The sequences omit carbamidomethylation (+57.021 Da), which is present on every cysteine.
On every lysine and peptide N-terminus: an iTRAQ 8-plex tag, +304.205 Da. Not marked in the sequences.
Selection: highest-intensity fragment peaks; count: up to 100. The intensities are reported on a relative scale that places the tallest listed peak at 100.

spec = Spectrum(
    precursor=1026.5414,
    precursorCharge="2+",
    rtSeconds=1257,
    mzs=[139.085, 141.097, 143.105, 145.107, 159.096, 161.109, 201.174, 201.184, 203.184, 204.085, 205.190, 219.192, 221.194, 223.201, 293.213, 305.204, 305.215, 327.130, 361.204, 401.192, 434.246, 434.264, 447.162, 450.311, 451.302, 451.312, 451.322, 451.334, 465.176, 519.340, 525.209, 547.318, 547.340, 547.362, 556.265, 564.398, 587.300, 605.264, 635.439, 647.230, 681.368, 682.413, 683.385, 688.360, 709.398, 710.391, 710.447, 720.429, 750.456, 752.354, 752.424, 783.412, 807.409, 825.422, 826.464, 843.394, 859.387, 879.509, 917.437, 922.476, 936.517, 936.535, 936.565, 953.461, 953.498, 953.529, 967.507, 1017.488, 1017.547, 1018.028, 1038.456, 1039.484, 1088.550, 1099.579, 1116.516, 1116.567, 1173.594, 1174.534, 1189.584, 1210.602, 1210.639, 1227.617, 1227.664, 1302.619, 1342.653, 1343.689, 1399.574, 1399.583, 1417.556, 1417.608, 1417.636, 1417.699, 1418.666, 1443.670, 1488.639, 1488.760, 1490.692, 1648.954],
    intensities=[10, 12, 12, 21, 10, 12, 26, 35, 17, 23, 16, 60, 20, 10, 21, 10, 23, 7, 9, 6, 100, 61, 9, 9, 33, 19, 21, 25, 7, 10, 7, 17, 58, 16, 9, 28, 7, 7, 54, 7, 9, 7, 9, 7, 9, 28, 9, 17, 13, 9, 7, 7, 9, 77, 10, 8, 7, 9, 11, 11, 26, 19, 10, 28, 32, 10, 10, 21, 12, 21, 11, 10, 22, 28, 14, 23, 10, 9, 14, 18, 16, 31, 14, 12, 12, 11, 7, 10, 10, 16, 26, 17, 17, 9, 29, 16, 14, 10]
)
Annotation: whole tag 305.215, y1 451.322, a2 519.340, b2 547.340, y2 564.398, y3 635.439, a3 682.413, b3 710.391, y4 750.456, b4-H2O 807.409, b4 825.422, y5 879.509, y6 936.535, b5 953.498, prec-H2O 2+ 1017.547, prec-NH3 2+ 1018.028, a6 1088.550, y7 1099.579, b6 1116.567, b7 1173.594, y8-NH3 1210.639, y8 1227.664, b8 1302.619, y9 1342.653, b9 1417.636
Sequence: EIYDQYGEDALK
Est. probability: 95%
Competing matches: none found
Formula: C78[13C]14H142N20[15N]2O30
Theoretical neutral mass: 2051.0673 Da
Matched intensity: 33%
Precursor neutral mass: 2051.068 Da

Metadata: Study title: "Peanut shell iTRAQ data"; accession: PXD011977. Sample source (organism): Arachis hypogaea. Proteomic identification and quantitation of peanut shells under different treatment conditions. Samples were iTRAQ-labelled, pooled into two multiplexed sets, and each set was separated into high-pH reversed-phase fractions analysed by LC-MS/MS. Experimental condition: run type: fraction series; material: shell; extract: high-pH reversed-phase peptide fraction; itraq channels: mixed treatment conditions. Digestion: trypsin. Source instrument: TripleTOF 5600.